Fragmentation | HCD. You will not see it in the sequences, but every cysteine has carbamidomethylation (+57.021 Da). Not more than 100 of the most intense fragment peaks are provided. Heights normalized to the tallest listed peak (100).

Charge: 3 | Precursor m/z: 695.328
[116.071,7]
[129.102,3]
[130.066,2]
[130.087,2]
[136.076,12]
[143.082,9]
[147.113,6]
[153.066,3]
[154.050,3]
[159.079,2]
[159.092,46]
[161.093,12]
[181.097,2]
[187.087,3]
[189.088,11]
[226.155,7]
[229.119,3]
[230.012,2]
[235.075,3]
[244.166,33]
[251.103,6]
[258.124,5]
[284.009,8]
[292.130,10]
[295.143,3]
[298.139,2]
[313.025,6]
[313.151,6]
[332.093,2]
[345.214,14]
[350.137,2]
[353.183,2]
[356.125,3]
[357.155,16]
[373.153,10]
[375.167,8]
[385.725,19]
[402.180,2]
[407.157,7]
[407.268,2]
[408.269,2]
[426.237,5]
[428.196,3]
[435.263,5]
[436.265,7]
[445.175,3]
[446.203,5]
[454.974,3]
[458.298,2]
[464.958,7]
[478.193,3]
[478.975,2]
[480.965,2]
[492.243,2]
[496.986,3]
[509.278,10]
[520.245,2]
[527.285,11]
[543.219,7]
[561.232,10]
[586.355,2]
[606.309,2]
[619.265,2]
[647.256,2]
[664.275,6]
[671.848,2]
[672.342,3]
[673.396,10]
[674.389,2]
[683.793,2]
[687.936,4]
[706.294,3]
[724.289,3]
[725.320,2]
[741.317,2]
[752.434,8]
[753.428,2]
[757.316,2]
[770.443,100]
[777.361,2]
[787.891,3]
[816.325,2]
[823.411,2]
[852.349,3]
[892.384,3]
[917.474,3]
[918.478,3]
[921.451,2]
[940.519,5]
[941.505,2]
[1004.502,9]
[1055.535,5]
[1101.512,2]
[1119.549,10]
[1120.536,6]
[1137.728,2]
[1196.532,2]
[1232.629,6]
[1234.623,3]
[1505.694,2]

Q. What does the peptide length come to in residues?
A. The peptide has 18 residues.

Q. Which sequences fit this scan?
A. STWADYQLDSM[+15.9949]PSQLTPK
ID confidence: 99%

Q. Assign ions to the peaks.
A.
* 147.11 = y1
* 244.17 = y2
* 345.21 = y3
* 458.30 = y4
* 586.36 = y5
* 673.40 = y6
* 770.44 = y7
* 385.73 = y7 2+
* 917.47 = y8
* 1004.50 = y9
* 1119.55 = y10
* 1232.63 = y11
* 189.09 = b2
* 375.17 = b3
* 446.20 = b4
* 561.23 = b5
* 724.29 = b6
* 852.35 = b7
* 129.10 = y1-H2O
* 130.09 = y1-NH3
* 226.16 = y2-H2O
* 752.43 = y7-H2O
* 753.43 = y7-NH3
* 1055.54 = y10-CH4SO
* 1101.51 = y10-H2O
* 671.85 = y12-H2O 2+
* 672.34 = y12-NH3 2+
* 357.16 = b3-H2O
* 428.20 = b4-H2O
* 543.22 = b5-H2O
* 706.29 = b6-H2O
* 161.09 = a2
* 229.12 = internal-LD
* 235.08 = internal-SM[+15.9949]
* 258.12 = internal-WA
* 292.13 = internal-YQ
* 295.14 = internal-PSQ-H2O
* 313.15 = internal-PSQ
* 350.14 = internal-ADY
* 373.15 = internal-WAD
* 407.16 = internal-DYQ
* 426.24 = internal-PSQL
* 478.19 = internal-ADYQ
* 520.25 = internal-DYQL
* 527.29 = internal-PSQLT
* 136.08 = Imm-Y
* 159.09 = Imm-W
* 918.48 = y8 iso1

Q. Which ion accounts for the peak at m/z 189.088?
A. The peak at m/z 189.088 belongs to b2, i.e. the first 2 residues (ST), charge 1+.